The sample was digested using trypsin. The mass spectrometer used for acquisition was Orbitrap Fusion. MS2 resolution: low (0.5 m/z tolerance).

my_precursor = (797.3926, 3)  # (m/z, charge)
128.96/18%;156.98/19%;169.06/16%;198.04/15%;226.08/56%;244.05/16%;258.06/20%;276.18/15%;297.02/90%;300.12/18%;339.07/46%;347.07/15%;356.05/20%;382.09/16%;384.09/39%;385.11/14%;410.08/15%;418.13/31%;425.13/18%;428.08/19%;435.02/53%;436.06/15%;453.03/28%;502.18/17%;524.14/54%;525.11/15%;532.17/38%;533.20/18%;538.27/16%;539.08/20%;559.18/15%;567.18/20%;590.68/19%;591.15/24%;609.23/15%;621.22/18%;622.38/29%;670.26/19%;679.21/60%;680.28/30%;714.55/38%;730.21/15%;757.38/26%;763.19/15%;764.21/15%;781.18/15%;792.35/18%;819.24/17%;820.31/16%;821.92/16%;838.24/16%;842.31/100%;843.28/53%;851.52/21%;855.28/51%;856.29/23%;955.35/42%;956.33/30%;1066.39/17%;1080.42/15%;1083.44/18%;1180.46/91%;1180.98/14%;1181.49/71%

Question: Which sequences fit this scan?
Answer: (pyro)-QGQSSAQQGLELPQIYFNAAEK
Conf.: very strong
Lower-ranked matches: n/a

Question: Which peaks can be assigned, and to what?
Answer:
mz,ion
128.96,y1-H2O
169.06,b2
258.06,y2-H2O
276.18,y2
297.02,b3
347.07,y3
356.05,a4
384.09,b4
385.11,b4 isotope
418.13,y4
453.03,b5-H2O
524.14,b6-H2O
532.17,y5
533.20,y5 isotope
590.68,y10 2+
670.26,b7
679.21,y6
680.28,y6 isotope
781.18,b8-NH3
838.24,b9-NH3
842.31,y7
843.28,y7 isotope
855.28,b9
955.35,y8
956.33,y8 isotope
1066.39,y9-NH3
1080.42,b11-NH3
1083.44,y9
1180.46,y10

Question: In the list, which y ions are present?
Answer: y2, y3, y4, y5, y6, y7, y8, y9 and y10.

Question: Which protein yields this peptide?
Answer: Phycobiliprotein ApcE (Tery_2210, Q112Y5), residues 253 to 274 (not unique: other genes encoding it, 1).

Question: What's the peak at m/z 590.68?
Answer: The signal at m/z 590.68 corresponds to y10 2+, namely the last 10 residues (PQIYFNAAEK), charge 2+.

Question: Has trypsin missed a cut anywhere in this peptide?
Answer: Zero.